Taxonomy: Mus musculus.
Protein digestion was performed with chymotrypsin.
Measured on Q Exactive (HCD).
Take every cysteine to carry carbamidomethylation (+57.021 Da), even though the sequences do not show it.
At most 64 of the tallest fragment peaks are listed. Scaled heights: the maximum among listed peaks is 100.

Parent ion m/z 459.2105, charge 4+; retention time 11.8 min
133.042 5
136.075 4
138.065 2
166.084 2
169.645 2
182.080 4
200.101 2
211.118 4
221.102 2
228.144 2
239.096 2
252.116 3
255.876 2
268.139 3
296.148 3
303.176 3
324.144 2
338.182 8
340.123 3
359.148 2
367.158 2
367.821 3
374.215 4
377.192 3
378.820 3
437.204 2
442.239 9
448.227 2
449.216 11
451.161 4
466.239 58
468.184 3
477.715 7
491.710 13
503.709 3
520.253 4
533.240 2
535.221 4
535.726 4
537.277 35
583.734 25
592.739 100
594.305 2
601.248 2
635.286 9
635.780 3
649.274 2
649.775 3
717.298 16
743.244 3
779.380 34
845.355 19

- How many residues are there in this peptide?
  15 amino acid residues.

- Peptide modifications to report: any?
  No, none to report.

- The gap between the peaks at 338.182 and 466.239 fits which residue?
  The gap amounts to 128.057; the matching residue is glutamine (Q) at residue mass 128.059.

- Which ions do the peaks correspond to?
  {"133.042": "Imm-C(cam)", "136.075": "Imm-Y", "182.080": "y1+", "200.101": "internal-AQ", "211.118": "b2-NH3+", "228.144": "b2+", "338.182": "y2+", "340.123": "internal-HSD", "359.148": "b6++", "442.239": "b4+", "448.227": "y3-H2O+", "449.216": "y3-NH3+", "466.239": "y3+", "468.184": "internal-DQHS", "491.710": "b8++", "520.253": "y4-NH3+", "535.221": "b9++", "535.726": "b9++ M+1", "537.277": "y4+", "583.734": "b10-H2O++", "592.739": "b10++", "649.274": "b11++", "649.775": "b11++ M+1", "717.298": "b6+", "845.355": "b7+"}

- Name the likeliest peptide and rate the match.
  1) ARVDCDQHSDIAQRY: 0.99